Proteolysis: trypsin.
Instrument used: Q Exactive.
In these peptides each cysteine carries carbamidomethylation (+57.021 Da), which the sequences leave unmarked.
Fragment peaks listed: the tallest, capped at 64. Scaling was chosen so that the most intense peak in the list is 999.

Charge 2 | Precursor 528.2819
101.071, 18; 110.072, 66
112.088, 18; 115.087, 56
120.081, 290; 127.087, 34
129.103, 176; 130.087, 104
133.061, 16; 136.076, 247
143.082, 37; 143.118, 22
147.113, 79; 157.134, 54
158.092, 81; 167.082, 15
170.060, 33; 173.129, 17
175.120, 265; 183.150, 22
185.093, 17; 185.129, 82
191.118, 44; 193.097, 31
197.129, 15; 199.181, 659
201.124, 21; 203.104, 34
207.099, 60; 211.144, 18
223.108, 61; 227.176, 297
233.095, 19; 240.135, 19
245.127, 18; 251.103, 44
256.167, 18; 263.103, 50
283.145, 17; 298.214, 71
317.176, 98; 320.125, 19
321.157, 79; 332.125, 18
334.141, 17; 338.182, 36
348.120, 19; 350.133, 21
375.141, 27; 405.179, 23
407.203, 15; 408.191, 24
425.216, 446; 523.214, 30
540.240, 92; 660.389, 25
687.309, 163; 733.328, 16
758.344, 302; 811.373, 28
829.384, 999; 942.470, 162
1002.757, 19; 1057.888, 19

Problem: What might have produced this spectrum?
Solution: ILAAFDSYR (0.99)

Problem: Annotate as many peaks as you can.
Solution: immonium R-NH3 at 112.088; int. AA-CO at 115.087; immonium F at 120.081; immonium Y at 136.076; int. AA at 143.082; int. LA-CO at 157.134; y1-NH3 at 158.092; y1 at 175.120; int. LA at 185.129; a2 at 199.181; int. SY-CO at 223.108; b2 at 227.176; int. SY at 251.103; int. LAA at 256.167; int. FD at 263.103; b3 at 298.214; y2-NH3 at 321.157; int. FDS-H2O at 332.125; int. AFD at 334.141; y2 at 338.182; int. FDS at 350.133; int. AAFD at 405.179; y3-H2O at 407.203; y3-NH3 at 408.191; y3 at 425.216; y4-NH3 at 523.214; y4 at 540.240; y5 at 687.309; y6 at 758.344; y7-H2O at 811.373; y7 at 829.384; y8 at 942.470

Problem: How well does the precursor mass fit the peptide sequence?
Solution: The theoretical value, m/z 528.2796, yields a relative error of +4.3 ppm.

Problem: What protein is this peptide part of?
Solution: Selenocysteine-specific translation elongation factor (HMPREF9195_00080, A0AA87NSS5, Treponema medium), residues 350 to 358.